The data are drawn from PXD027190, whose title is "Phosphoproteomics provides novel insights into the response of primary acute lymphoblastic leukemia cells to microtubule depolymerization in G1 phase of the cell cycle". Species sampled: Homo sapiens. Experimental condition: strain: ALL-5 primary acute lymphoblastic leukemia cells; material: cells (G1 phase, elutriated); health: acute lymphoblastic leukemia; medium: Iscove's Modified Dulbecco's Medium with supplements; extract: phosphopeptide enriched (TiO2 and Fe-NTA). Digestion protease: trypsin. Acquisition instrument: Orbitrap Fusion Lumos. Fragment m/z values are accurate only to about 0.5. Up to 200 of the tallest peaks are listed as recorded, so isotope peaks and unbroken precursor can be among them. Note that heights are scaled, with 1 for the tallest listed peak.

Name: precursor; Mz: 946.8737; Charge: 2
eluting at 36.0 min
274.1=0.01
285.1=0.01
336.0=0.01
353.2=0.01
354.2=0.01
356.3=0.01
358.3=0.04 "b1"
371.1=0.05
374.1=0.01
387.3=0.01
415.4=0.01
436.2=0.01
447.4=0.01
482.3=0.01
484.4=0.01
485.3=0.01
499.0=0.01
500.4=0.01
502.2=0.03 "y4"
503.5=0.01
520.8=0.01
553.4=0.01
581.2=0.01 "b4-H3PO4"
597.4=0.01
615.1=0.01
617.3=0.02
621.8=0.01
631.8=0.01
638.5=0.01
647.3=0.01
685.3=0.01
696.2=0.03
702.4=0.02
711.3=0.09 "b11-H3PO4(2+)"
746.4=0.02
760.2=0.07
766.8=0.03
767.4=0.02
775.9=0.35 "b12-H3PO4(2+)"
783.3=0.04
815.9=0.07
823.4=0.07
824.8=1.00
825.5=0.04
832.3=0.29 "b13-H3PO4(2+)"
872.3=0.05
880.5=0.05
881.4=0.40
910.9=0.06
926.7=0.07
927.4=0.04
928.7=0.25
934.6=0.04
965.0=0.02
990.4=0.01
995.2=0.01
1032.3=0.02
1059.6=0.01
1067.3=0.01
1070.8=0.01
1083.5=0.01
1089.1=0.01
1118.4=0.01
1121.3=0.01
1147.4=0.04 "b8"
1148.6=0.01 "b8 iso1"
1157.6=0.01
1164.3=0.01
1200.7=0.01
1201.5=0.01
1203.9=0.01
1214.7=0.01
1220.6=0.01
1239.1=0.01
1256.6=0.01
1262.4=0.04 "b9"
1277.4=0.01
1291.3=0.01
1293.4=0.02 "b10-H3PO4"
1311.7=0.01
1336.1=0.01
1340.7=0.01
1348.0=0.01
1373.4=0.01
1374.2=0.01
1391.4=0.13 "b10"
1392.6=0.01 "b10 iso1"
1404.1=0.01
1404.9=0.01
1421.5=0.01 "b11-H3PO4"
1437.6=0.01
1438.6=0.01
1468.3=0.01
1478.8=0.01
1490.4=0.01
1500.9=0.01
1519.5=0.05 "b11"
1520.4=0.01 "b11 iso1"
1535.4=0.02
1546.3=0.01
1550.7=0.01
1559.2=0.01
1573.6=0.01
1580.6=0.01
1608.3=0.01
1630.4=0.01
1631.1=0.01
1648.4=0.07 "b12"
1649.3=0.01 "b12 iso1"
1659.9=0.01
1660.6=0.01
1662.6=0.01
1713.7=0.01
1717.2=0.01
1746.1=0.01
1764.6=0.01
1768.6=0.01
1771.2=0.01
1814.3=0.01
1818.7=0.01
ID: [TMT6plex]-QGPS[Phospho]GS[Phospho]EDDEQELL 90%
Formula: C68[13C]4H116N17[15N]O37P2 | Calculated mass: 1891.7329 Da | Precursor mass error: -0.0 ppm | Share of listed intensity explained: 29% | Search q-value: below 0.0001